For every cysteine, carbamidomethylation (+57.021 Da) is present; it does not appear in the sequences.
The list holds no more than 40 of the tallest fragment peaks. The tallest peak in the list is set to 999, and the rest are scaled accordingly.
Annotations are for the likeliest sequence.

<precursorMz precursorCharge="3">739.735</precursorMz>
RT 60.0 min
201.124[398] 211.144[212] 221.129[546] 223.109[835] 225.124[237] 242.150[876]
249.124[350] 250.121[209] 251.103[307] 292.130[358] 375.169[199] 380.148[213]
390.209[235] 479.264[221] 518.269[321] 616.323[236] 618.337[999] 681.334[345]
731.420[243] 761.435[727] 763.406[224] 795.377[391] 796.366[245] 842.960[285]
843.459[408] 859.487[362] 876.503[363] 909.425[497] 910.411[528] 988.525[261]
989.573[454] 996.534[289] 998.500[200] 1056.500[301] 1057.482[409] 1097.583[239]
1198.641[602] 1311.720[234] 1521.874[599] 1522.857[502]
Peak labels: y5 (618.337); b2 (242.150); y13^2 (761.435); y10 (1198.641); y13 (1521.874); y14^2 isotope (843.459); y7 (859.487); AGY internal (292.130); y8 (996.534); y14^2 (842.960); y17^2 (988.525); y6 (731.420); y9 (1097.583); b2-NH3 (225.124); y11 (1311.720)
Call: LQAGYYPLLTTHQIPFAQR
Estimated probability: 99%
Next best: none
Bond coverage: 10 of 18
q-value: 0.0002
Protein: Arylphorin-like (LOC113516215, A0ABM3N0F0)
Taxon: Galleria mellonella
Observed mass: 2216.183 Da
Order not shown by the fragments: L1-Q2, A3-Y5, P7-L8, P15-R19
Probable second peptide in the scan: SYEYLLSAAYFNNYQTNR/3 at m/z 739.68, with b2 (251.103); b3 (380.148); y3 (390.209); y4 (518.269); y5 (681.334); y6 (795.377); y7 (909.425)

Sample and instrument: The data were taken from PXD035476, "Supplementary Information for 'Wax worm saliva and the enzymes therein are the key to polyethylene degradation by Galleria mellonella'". Organism: Galleria mellonella. Experimental condition: material: saliva; time: larva; medium: beeswax. Digestion protease: trypsin. Measurements were performed with Q Exactive HF as the instrument.